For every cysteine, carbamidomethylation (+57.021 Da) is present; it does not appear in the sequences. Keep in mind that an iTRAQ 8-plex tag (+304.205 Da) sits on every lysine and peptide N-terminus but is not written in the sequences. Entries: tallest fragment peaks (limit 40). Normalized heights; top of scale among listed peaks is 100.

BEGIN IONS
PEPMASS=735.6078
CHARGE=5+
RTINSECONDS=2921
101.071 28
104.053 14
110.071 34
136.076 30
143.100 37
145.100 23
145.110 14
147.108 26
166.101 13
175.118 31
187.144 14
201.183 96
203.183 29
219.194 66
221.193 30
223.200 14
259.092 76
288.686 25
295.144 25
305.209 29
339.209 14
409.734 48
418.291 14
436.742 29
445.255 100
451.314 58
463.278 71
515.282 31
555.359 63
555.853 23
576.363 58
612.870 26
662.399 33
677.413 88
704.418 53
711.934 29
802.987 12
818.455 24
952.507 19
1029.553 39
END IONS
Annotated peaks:
- 451.314: y1 +K
- 677.413: y3 +PE
- 339.209: y3^2+
- 555.359: y4^2+ +K
- 612.870: y5^2+ +D
- 662.399: y6^2+ +V
- 711.934: y7^2+ +V
- 463.278: b2 +SA
- 576.363: b3 +L
- 704.418: b4 +Q
- 818.455: b5 +N
- 1029.553: b8-H2O
- 101.071: Q immonium
- 104.053: M immonium
- 305.209: intact tag
Top candidate: SALQNAASIAGM[+15.9949]VLTTECIVVDKPEK (90%)
Elemental formula: C138[13C]21H273N40[15N]3O50S2; Calculated monoisotopic mass: 3673.0198 Da; Error: -4.7 ppm; Bond coverage: 10 of 25; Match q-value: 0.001; Source protein: Chaperonin GroEL (groEL1, B0JUI2); Residues: 502-527; Precursor neutral mass: 3673.003 Da

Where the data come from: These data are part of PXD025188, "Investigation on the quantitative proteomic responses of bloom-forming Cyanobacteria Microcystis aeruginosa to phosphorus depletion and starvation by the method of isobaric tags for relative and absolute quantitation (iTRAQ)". Source species: Microcystis aeruginosa. Recorded for this sample: strain: FACHB-905; material: cells; medium: BG-11 with varied phosphorus; time: 7 days; mixed conditions: phosphorus 5.4 mg/L (2 replicates), 0.054 mg/L (3 replicates), 0 mg/L (3 replicates); fraction: SCX fraction 10. Digestion protease: trypsin. The measurements used Q Exactive HF as the mass spectrometer and HCD for fragmentation.